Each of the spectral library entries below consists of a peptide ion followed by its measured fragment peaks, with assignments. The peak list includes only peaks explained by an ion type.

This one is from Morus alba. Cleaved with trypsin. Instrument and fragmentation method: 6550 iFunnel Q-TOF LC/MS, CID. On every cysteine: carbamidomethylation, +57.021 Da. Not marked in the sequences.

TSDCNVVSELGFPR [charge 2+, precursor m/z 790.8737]
70.06 : 52 (imm(P)); 72.08 : 10 (imm(V)); 175.12 : 32 (y1)
272.17 : 58 (y2); 419.24 : 45 (y3); 476.26 : 25 (y4)
561.16 : 11 (b5-NH3); 589.34 : 17 (y5); 677.26 : 43 (b6)
696.83 : 20 (y12^2); 718.38 : 29 (y6); 758.31 : 12 (b7-H2O)
776.32 : 17 (b7); 782.37 : 18 (precursor-NH3^2); 787.40 : 13 (y7-H2O)
805.42 : 81 (y7); 886.46 : 15 (y8-H2O); 904.49 : 100 (y8)
1100.55 : 12 (y10-NH3); 1105.48 : 15 (b10); 1117.61 : 13 (y10)
Estimated confidence: confident

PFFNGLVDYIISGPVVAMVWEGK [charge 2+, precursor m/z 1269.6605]
204.13 : 31 (y2); 333.18 : 19 (y3); 506.24 : 16 (b4)
519.26 : 78 (y4); 546.23 : 47 (b5-NH3); 658.33 : 18 (b6-H2O)
676.34 : 50 (b6); 757.39 : 17 (b7-H2O); 775.41 : 58 (b7)
820.40 : 55 (y7); 1115.59 : 28 (y10); 1139.11 : 19 (y21-NH3^2)
1166.59 : 18 (b10); 1172.61 : 100 (y11); 1259.65 : 35 (y12)
1260.64 : 54 (precursor-H2O^2); 1279.67 : 34 (b11); 1366.69 : 40 (b12)
1372.72 : 60 (y13); 1485.79 : 29 (y14); 1648.85 : 24 (y15)
Estimated confidence: confident